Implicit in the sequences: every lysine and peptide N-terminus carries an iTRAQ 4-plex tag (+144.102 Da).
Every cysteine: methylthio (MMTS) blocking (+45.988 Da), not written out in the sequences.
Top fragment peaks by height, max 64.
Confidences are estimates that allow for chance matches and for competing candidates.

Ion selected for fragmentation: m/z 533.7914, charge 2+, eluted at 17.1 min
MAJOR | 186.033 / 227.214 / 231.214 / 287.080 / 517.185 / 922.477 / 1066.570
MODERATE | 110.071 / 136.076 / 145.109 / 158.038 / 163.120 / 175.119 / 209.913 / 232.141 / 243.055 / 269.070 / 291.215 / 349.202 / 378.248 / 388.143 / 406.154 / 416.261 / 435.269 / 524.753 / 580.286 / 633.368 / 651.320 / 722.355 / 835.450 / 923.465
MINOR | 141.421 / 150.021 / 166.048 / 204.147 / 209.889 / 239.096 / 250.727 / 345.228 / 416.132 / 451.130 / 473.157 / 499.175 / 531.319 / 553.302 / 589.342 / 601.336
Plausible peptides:
1. SLAAGGYQR (90%)
Molecular formula: C43[13C]3H75N14[15N]O14; Mass error: -0.6 ppm; Intensity explained: 26%; Bond coverage: 6 of 8
Ion assignments:
136.076 immonium Y
145.109 whole tag
175.119 y1
204.147 a1
232.141 b1
345.228 b2
416.261 b3
580.286 y5
601.336 b6
651.320 y6
722.355 y7
835.450 y8
1066.570 parent

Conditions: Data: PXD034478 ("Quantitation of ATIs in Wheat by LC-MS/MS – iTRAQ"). Species listed for the study: Triticum aestivum and Triticum turgidum subsp. durum. Experimental condition: material: wholemeal flour (grain); extract: total extractable protein (50% 1-propanol, Tris-HCl, DTT), tryptic peptides; itraq mix: control cultivar (114, 116) and ATI-silenced line (115, 117). For digestion, trypsin was used. Data were collected on Q Exactive HF.